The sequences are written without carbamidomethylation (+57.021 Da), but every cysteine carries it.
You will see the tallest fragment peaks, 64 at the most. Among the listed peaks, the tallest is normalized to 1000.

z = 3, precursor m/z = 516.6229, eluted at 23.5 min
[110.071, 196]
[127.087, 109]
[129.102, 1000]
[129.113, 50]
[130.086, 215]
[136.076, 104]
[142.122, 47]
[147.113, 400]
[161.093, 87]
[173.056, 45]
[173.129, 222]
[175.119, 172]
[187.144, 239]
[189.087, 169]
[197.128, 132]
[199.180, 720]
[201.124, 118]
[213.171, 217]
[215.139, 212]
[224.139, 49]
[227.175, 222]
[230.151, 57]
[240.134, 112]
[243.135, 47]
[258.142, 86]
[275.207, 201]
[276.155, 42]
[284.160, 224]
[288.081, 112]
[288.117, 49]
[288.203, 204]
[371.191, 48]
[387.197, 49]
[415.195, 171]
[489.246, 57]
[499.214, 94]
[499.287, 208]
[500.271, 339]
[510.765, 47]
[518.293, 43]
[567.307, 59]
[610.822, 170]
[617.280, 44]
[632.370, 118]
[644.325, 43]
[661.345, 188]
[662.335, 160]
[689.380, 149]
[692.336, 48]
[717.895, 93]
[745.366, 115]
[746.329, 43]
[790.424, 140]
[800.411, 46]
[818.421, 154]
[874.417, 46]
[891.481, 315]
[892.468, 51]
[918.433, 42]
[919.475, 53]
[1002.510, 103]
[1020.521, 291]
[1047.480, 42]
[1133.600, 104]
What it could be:
#1 ILTSIETKEEEKK, 0.99
Calculated mass: 1546.8454 Da | Mass error: +0.9 ppm | Cleavages seen: 10 of 12 | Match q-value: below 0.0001 | Protein match: 14-3-3 protein epsilon (DPMN_015430, A0A9D4NB14) | Residues: 62-74 | Organism: Dreissena polymorpha | Precursor neutral mass: 1546.847 Da | Order not shown by the fragments: none
Identified fragments: y1-H2O at 129.102, y1-NH3 at 130.086, y1 at 147.113, a2 at 199.180, b2 at 227.175, y4-H2O++ at 258.142, y2 at 275.207, b9-H2O++ at 499.287, y8++ at 510.765, y9++ at 567.307, y10++ at 610.822, y5-H2O at 644.325, y11++ at 661.345, y5 at 662.335, y12++ at 717.895, y6 at 790.424, y7 at 891.481, y8-H2O at 1002.510, y8 at 1020.521, y9 at 1133.600

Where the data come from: Species: Dreissena polymorpha. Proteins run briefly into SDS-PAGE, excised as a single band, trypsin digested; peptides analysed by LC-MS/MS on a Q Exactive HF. The protease here was trypsin.